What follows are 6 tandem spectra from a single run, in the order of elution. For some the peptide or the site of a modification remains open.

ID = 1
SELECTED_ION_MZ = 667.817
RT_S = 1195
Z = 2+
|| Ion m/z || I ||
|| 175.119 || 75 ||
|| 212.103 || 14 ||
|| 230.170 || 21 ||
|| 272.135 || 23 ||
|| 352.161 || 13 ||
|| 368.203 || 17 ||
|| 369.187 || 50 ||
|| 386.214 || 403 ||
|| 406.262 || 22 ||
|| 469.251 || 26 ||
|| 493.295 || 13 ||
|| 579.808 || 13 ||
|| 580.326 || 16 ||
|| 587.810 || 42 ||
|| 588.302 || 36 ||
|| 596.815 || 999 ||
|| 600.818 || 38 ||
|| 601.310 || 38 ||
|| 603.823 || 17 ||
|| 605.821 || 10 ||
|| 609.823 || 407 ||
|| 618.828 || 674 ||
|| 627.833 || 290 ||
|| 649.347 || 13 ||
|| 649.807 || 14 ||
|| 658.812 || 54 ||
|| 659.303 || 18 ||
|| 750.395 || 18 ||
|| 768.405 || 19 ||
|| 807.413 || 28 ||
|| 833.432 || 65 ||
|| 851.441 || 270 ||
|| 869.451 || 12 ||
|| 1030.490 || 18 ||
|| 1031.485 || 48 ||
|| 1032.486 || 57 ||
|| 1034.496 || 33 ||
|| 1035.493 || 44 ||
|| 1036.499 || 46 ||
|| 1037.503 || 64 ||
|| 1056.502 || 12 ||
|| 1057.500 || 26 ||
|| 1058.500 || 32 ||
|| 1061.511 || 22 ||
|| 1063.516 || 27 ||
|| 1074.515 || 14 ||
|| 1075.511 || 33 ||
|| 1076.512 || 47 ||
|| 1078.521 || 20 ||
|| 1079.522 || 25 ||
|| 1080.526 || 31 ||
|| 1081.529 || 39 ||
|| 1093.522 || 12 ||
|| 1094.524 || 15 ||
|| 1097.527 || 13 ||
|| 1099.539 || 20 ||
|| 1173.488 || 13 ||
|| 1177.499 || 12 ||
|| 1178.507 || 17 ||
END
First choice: (tmtpro)-TSSSTT(ph)PNR
Chance of being right: 95%
Lower-ranked matches: n/a
Elemental formula: C44[13C]7H89N14[15N]2O23P
Order not shown by the fragments: S4-T5, P7-N8
Fragment matches:
618.83,p-H3PO4++
386.21,y3
851.44,b6-H3PO4
175.12,y1
658.81,p-H2O++
369.19,y3-NH3
469.25,y4-H3PO4
272.14,y2-NH3
406.26,b1
768.41,b5
659.30,p-NH3++
750.40,b5-H2O
368.20,y3-H2O
580.33,b3
493.30,b2
649.35,b4-H2O

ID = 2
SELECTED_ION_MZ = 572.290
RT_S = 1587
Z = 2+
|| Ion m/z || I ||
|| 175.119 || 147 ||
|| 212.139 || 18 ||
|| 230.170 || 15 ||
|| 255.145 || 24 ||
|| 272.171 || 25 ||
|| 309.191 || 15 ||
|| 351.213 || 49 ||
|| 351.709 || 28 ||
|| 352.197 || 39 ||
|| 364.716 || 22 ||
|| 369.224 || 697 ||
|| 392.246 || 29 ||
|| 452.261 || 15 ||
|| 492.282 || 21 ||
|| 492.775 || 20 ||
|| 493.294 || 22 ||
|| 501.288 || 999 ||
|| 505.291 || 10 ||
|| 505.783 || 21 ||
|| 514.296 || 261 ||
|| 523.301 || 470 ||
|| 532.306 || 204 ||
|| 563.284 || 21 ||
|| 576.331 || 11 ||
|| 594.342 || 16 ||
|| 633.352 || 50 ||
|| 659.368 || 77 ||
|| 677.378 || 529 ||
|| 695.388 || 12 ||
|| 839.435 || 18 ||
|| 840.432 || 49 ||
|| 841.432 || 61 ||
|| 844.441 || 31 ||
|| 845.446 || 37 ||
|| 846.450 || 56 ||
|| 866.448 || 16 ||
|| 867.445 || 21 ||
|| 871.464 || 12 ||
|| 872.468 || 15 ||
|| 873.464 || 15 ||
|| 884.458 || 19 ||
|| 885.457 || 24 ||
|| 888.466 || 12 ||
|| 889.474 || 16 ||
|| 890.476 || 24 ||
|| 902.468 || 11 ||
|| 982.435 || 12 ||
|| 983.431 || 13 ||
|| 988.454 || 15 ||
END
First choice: (tmtpro)-STTT(ph)PPR
Chance of being right: 99%
Lower-ranked matches: n/a
Elemental formula: C39[13C]7H80N11[15N]2O18P
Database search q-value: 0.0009
Order not shown by the fragments: none
Fragment matches:
369.22,y3
677.38,b4-H3PO4
523.30,p-H3PO4++
175.12,y1
351.21,y3-H2O
352.20,y3-NH3
392.25,b1
272.17,y2
255.15,y2-NH3
493.29,b2
563.28,p-H2O++
594.34,b3
452.26,y4-H3PO4
576.33,b3-H2O

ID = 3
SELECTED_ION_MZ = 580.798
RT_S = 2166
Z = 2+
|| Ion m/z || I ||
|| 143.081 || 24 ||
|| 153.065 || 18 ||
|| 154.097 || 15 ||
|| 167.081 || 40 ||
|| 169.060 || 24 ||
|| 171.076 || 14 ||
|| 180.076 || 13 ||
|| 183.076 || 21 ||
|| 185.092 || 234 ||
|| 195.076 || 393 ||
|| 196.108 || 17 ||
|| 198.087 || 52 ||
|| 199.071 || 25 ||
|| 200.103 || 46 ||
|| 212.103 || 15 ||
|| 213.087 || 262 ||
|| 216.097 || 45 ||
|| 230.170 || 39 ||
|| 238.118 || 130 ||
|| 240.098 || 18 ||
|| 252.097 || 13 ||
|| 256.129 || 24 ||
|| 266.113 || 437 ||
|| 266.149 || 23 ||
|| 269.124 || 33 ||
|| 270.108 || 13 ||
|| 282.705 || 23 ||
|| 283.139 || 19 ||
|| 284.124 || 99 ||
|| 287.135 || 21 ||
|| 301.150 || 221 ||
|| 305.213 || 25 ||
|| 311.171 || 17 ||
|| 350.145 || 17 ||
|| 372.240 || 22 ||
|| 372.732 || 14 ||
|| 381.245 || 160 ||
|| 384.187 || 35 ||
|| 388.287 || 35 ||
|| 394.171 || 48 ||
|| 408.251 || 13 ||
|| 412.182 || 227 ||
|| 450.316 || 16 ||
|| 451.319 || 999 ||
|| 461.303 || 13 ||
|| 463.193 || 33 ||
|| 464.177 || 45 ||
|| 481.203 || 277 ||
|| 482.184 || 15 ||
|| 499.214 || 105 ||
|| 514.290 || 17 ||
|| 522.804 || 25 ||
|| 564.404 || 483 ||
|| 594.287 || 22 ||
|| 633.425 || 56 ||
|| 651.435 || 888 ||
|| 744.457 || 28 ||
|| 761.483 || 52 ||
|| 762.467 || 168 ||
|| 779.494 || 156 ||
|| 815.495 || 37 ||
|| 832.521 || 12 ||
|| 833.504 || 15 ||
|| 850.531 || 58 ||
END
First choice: (ac)-S(ph)TAQSLK(tmtpro)
Chance of being right: 75%
Lower-ranked matches: (ac)-ST(ph)AQSLK(tmtpro) [25%]
The fragments leave the site open.
Fragment matches (best match):
451.32,y1
651.44,y3
564.40,y2
213.09,b2-H3PO4
412.18,b4-H3PO4
301.15,internal TAQ
762.47,y4-NH3
381.25,y4-H2O++
779.49,y4
499.21,b5-H3PO4
284.12,b3-H3PO4
850.53,y5
633.43,y3-H2O
198.09,internal QS-H2O
761.48,y4-H2O
200.10,internal AQ
216.10,internal QS
269.12,internal AQS-H2O
305.21,whole tag
287.14,internal AQS
283.14,internal TAQ-H2O
833.50,y5-NH3
832.52,y5-H2O

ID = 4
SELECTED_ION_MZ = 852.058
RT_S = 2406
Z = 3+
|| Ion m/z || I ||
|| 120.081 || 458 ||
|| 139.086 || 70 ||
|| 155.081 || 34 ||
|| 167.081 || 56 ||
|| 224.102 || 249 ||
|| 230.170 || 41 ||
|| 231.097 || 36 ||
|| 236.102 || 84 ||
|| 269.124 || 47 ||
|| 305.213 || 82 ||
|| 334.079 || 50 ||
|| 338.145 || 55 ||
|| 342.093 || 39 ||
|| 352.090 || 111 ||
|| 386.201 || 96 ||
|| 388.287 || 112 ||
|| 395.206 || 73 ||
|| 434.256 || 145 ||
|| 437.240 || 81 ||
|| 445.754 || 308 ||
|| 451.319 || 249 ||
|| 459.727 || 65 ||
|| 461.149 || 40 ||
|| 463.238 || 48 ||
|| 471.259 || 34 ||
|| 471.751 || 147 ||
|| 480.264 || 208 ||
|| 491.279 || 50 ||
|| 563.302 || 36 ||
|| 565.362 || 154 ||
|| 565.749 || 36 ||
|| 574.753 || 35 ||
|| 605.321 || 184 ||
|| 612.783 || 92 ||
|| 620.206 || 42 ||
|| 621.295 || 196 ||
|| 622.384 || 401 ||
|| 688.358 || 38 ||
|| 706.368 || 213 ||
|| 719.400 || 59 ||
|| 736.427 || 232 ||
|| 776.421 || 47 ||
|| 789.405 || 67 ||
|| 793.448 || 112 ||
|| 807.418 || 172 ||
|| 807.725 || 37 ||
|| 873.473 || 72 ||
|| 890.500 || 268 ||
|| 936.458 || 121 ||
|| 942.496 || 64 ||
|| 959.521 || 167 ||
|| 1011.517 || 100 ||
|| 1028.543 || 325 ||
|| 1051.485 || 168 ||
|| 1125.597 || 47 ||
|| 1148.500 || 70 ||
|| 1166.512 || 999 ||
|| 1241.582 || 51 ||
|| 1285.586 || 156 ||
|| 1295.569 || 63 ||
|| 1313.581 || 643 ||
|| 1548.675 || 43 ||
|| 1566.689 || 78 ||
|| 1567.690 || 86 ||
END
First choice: (tmtpro)-EGNTTEDDFPSS(ph)PGNGNK(tmtpro)
Chance of being right: 98%
Lower-ranked matches: n/a
Elemental formula: C91[13C]14H163N24[15N]4O43P
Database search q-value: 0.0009
Order not shown by the fragments: P10-S12
Fragment matches:
1166.51,b8
1313.58,b9
120.08,imm F
622.38,y3
445.75,y6++
890.50,y6
451.32,y1
736.43,y4
706.37,b4
480.26,y7-H3PO4++
621.30,y9++
605.32,b3
807.42,b5
1051.49,b7
959.52,y7-H3PO4
1285.59,a9
565.36,y2
434.26,b1
936.46,b6
793.45,y5
352.09,internal PSS(ph)
612.78,y9-NH3++
1567.69,b12-H3PO4 13C
305.21,whole tag
437.24,y6-NH3++
1566.69,b12-H3PO4
873.47,y6-NH3
1148.50,b8-H2O
789.41,b5-H2O
1295.57,b9-H2O
719.40,y4-NH3
1241.58,y9
334.08,internal PSS(ph)-H2O
491.28,b2
269.12,internal PGN
776.42,y5-NH3
620.21,internal PSS(ph)PGN
461.15,internal TEDD
688.36,b4-H2O
231.10,internal TE
155.08,internal PG

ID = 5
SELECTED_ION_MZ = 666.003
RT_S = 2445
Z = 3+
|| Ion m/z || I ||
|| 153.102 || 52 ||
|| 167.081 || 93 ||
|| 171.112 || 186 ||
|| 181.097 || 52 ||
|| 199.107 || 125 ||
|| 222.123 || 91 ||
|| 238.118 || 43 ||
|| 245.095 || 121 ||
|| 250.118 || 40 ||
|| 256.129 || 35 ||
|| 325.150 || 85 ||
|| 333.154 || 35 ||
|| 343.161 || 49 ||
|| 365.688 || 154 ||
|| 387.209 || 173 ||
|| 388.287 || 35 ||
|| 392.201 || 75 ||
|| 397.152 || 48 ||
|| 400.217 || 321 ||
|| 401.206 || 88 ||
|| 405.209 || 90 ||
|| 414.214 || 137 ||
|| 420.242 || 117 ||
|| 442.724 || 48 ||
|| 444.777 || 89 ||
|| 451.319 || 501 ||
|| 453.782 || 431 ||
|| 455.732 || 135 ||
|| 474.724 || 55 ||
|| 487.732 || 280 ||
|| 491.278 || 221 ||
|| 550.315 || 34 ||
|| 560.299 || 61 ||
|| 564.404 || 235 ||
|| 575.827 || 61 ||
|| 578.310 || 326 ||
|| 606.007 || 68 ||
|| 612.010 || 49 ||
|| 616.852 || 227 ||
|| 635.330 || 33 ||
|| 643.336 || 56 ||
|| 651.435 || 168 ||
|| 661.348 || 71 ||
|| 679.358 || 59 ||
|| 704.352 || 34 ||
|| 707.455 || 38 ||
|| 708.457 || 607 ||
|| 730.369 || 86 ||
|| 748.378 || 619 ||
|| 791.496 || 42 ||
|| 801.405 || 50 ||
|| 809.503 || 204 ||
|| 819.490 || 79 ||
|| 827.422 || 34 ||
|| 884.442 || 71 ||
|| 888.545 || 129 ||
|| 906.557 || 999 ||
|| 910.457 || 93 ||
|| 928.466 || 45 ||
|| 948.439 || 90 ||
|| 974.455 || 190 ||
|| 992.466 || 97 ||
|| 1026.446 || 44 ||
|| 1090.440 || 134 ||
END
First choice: (tmtpro)-DASTS(ph)PM(ox)PTGSLK(tmtpro)
Chance of being right: 98%
Lower-ranked matches: n/a
Elemental formula: C69[13C]14H141N16[15N]4O31PS
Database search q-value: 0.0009
Order not shown by the fragments: P6-M7
Fragment matches:
906.56,y6
748.38,b5-H3PO4
708.46,y4
451.32,y1
453.78,y6++
578.31,b3
564.40,y2
491.28,b2
809.50,y5
171.11,internal PT-CO
651.44,y3
1090.44,b7
888.55,y6-H2O
199.11,internal PT
245.10,internal PM(ox)
420.24,b1
992.47,b7-H3PO4
444.78,y6-H2O++
661.35,b4-H2O
575.83,y8++
560.30,b3-H2O
679.36,b4
181.10,internal PT-H2O
343.16,internal PTGS
1026.45,b7-CH4SO
238.12,internal PTG-H2O
791.50,y5-H2O
256.13,internal PTG
550.32,a3

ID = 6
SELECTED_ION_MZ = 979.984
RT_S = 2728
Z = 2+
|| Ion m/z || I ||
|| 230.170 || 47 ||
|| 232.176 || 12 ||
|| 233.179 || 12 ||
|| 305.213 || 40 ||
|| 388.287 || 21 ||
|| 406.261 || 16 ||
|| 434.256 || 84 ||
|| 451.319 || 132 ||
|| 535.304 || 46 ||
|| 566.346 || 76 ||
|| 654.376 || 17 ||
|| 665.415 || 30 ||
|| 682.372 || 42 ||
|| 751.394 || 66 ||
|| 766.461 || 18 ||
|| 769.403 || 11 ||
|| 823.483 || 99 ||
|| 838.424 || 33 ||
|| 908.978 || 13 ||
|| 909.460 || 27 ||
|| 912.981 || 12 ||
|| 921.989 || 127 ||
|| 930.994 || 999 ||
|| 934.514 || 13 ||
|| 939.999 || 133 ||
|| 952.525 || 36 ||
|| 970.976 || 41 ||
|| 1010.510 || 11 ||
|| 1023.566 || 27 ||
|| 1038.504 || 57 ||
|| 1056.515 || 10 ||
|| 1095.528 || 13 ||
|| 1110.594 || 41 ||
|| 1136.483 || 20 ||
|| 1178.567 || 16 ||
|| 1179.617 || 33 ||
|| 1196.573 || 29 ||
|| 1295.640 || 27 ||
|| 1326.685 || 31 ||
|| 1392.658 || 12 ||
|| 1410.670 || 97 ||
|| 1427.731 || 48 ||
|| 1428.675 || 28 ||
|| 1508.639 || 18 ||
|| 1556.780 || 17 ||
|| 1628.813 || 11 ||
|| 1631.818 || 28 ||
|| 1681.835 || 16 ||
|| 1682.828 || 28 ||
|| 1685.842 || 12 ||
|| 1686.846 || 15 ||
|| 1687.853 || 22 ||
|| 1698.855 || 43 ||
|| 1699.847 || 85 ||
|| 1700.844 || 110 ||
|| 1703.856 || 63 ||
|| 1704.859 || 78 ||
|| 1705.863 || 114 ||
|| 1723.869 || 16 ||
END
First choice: (tmtpro)-ETFS(ph)SAEGTVDK(tmtpro)
Chance of being right: 55%
Lower-ranked matches: (tmtpro)-ETFSS(ph)AEGTVDK(tmtpro) [45%]
The fragments leave the site open.
Fragment matches (best match):
930.99,p-H3PO4++
451.32,y1
823.48,y5
1410.67,b11-H3PO4
434.26,b1
566.35,y2
751.39,b4-H3PO4
1038.50,b7-H3PO4
1427.73,y11-H3PO4
535.30,b2
682.37,b3
970.98,p-H2O++
1110.59,y8
305.21,whole tag
952.53,y6
838.42,b5-H3PO4
1179.62,y9-H3PO4
1326.69,y10-H3PO4
665.42,y3
1196.57,b9-H3PO4
1295.64,b10-H3PO4
909.46,b6-H3PO4
1023.57,y7
1136.48,b7
1508.64,b11
766.46,y4
654.38,a3
406.26,a1
1095.53,b8-H3PO4
934.51,y6-H2O

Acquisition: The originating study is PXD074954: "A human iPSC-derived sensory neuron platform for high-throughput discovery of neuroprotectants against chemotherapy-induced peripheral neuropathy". Sample organism: Homo sapiens. The study builds a human iPSC-derived sensory neuron model of paclitaxel-induced axon degeneration and screens kinase inhibitors for neuroprotection, identifying STE20 kinases (MAP4K4, MINK1, TNIK) as targets. This dataset holds the 24 high-pH reversed-phase fractions of one TMTpro 18plex phosphoproteome multiplex, in which the compared conditions are mixed within each run. Experimental condition: run type: fraction series; extract: Fe-NTA phosphopeptide enrichment; fraction: 8. Enzyme: trypsin. Mass spectrometer Orbitrap Ascend, fragmentation HCD.